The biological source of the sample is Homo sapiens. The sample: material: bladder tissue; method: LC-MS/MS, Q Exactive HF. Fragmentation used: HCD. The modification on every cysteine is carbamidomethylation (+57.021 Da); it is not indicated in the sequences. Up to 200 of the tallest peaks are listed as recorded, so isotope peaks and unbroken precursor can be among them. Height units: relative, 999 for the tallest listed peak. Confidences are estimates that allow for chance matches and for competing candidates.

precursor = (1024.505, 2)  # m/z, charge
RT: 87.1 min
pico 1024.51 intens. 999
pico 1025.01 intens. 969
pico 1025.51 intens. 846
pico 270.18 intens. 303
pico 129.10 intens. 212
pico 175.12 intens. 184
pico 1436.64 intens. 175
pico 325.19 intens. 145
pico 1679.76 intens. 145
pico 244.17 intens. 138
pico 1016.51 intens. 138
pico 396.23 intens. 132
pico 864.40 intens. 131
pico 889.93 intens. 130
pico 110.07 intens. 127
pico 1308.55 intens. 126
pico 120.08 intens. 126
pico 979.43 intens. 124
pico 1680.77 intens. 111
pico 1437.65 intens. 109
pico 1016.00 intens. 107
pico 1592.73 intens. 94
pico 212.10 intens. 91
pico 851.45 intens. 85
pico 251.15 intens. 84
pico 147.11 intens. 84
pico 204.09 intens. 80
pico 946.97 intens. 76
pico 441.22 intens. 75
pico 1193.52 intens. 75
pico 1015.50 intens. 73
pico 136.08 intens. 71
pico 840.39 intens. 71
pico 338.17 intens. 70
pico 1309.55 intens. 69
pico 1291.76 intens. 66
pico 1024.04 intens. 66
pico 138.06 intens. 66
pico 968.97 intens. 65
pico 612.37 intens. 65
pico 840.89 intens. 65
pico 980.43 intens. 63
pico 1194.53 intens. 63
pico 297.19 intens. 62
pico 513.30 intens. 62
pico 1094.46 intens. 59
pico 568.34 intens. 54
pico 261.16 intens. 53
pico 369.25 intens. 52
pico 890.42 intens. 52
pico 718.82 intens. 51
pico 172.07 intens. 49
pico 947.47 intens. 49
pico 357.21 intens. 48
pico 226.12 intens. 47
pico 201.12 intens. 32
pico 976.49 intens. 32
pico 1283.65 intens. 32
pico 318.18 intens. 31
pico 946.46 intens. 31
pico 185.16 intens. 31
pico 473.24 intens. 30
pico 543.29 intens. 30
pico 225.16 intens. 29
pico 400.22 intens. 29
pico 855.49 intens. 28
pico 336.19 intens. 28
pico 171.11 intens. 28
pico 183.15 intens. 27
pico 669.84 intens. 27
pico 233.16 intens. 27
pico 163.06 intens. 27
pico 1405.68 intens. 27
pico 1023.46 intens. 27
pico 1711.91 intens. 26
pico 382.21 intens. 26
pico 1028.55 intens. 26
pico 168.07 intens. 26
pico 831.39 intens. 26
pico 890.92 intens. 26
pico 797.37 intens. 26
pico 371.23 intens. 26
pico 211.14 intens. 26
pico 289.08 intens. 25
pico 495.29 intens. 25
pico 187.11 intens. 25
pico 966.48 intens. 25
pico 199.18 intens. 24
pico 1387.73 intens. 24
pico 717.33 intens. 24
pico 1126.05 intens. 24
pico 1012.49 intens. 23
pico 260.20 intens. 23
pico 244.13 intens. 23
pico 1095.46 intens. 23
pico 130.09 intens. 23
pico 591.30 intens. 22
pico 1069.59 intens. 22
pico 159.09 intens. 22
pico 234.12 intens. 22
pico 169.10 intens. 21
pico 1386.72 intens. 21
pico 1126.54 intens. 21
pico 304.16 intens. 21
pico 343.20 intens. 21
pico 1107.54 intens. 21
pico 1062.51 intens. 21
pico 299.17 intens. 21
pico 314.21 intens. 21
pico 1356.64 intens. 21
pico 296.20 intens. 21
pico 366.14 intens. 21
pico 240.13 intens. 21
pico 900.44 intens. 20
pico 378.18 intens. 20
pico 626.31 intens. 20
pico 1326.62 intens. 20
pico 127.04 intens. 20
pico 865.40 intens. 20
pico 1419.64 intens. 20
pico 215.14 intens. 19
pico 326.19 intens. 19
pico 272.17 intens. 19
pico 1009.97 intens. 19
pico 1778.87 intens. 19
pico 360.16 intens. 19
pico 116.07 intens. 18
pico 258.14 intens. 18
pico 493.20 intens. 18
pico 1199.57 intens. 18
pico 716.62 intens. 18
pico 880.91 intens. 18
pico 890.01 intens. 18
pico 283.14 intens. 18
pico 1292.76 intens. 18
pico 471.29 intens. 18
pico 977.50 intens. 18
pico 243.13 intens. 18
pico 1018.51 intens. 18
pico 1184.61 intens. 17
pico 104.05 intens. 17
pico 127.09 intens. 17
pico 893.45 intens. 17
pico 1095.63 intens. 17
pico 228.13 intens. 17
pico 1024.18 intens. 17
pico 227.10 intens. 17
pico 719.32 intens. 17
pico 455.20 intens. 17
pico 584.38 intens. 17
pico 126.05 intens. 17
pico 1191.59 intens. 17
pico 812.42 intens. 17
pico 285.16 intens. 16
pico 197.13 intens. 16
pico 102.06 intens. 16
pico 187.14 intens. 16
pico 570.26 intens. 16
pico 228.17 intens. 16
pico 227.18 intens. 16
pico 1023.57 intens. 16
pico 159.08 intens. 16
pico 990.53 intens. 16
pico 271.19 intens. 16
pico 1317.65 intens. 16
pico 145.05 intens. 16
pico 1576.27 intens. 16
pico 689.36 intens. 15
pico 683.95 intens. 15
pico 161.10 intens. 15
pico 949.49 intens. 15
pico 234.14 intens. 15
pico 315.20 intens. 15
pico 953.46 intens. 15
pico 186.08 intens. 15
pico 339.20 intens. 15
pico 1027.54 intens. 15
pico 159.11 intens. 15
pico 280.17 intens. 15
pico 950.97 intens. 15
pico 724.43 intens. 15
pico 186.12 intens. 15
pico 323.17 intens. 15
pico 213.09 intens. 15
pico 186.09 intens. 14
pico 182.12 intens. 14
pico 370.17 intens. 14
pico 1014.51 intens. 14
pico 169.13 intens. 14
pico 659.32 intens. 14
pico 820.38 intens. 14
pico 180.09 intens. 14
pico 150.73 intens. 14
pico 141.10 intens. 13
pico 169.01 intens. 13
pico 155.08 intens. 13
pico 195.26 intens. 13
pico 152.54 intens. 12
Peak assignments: 175.12: y1 +R | 304.16: y2 +E | 441.22: y3 +H | 570.26: y4 +E | 717.33: y5 +F | 864.40: y6 +F | 979.43: y7 +D | 1094.46: y8 +D | 1193.52: y9 +V | 1308.55: y10 +D | 1436.64: y11 +K | 718.82: y11²⁺ | 1592.73: y13 +GV | 1679.76: y14 +S | 840.39: y14²⁺ | 889.93: y15²⁺ +V | 946.46: y16²⁺ +I | 270.18: b3 +GVI | 369.25: b4 +V | 513.30: b6 +SG | 612.37: b7 +V | 855.49: b9 +KD | 1069.59: b11 +VD | 1184.61: b12 +D | 831.39: y14-H2O²⁺ | 880.91: y15-H2O²⁺ | 495.29: b6-H2O | 129.10: a2 | 584.38: a7 | 1015.50: parent-H2O²⁺ | 1016.00: parent-NH3²⁺ | 1024.51: parent²⁺ | 159.11: int(VS-CO) | 169.10: int(VS-H2O) | 187.11: int(VS) | 228.17: int(VK) | 244.13: int(KD) | 343.20: int(VKD) | 357.21: int(IVSG) | 400.22: int(GVKD) | 102.06: immonium E | 110.07: immonium H | 120.08: immonium F | 271.19: b3 13C | 719.32: y11²⁺ 13C | 840.89: y14²⁺ 13C | 865.40: y6 13C | 890.42: y15²⁺ 13C | 890.92: y15²⁺ 13C2 | 980.43: y7 13C | 1016.51: parent-NH3²⁺ 13C | 1025.01: parent²⁺ 13C | 1025.51: parent²⁺ 13C2 | 1095.46: y8 13C | 1194.53: y9 13C | 1309.55: y10 13C | 1437.65: y11 13C | 1680.77: y14 13C
First choice: GVIVSGVKDVDDFFEHER - 0.99
Modified residues: none
Molecular formula: C91H138N24O30
Calculated monoisotopic mass: 2047.0011 Da
Explained intensity: 62%
Bonds covered: 16 of 17
From protein: Sorting nexin-6 (SNX6, Q9UNH7)
Position in protein: 197-214
Organism: Homo sapiens
Neutral mass: 2046.995 Da
Residues the ladder does not order: G1-V2